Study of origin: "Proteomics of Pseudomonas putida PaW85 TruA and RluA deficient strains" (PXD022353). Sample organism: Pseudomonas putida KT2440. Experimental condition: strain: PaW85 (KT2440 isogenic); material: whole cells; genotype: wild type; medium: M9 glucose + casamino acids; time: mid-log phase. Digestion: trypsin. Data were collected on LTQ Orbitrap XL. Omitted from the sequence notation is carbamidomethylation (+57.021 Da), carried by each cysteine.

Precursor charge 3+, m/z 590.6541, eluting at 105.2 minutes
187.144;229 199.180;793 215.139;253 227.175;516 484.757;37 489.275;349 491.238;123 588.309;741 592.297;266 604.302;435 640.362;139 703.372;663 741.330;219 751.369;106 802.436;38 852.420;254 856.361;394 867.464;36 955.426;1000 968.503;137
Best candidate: LTLRPGNDTVVDVQSR, 90%
Theoretical neutral mass: 1768.9432 Da; Protein match: Glucans biosynthesis protein G (opgG, Q88D03); Measured neutral mass: 1768.940 Da
Peak annotations: 703.372 is y6, 604.302 is y5, 489.275 is y4, 215.139 is b2, 187.144 is a2, 968.503 is b9, 802.436 is y7, 484.757 is b9(2+), 867.464 is b8